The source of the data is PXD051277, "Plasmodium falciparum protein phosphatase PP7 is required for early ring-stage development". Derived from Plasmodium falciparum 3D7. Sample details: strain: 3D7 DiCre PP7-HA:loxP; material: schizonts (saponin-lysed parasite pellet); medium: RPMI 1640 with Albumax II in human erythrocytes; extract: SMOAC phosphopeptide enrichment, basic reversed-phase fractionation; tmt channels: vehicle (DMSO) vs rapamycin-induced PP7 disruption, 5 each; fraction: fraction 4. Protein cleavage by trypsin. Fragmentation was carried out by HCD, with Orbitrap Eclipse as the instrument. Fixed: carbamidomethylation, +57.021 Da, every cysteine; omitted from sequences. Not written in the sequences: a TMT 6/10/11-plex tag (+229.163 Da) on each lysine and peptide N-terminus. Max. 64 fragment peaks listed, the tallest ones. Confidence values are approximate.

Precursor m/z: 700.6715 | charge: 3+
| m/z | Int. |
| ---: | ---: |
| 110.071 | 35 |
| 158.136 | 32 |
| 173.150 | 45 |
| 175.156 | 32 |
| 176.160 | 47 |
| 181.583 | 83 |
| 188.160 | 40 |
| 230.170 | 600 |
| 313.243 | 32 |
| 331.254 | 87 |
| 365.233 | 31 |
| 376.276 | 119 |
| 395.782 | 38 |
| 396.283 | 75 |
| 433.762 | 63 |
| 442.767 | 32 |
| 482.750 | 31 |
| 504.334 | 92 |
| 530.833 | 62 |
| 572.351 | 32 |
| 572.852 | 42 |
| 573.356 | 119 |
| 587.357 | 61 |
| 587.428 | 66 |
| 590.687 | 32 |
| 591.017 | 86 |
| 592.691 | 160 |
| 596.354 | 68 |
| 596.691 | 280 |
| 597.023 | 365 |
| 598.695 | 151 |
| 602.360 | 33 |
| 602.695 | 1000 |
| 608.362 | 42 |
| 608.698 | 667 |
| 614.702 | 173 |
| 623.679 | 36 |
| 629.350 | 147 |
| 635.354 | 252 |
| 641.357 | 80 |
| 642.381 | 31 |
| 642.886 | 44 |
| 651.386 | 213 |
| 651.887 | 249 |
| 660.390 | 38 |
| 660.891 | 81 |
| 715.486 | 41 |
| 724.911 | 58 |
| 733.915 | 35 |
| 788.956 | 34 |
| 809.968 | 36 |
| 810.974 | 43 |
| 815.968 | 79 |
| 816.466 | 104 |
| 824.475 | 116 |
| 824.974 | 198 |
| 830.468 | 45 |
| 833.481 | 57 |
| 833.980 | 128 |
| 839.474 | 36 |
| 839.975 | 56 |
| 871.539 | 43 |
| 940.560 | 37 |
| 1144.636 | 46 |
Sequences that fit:
#1 KQSS[+79.9663]S[+79.9663]HRS[+79.9663]QK: weak
#2 KQS[+79.9663]SS[+79.9663]HRS[+79.9663]QK: weak
Observed mass: 2098.993 Da
Identified fragments (best match): 110.07 -> imm H, 230.17 -> cleaved tag, 365.23 -> y(4)-H3PO4++, 376.28 -> y(1), 433.76 -> y(5)-H3PO4++, 482.75 -> y(5)++, 504.33 -> y(2), 573.36 -> y(3)-H3PO4, 587.43 -> b(1), 715.49 -> b(2), 871.54 -> b(4)-H3PO4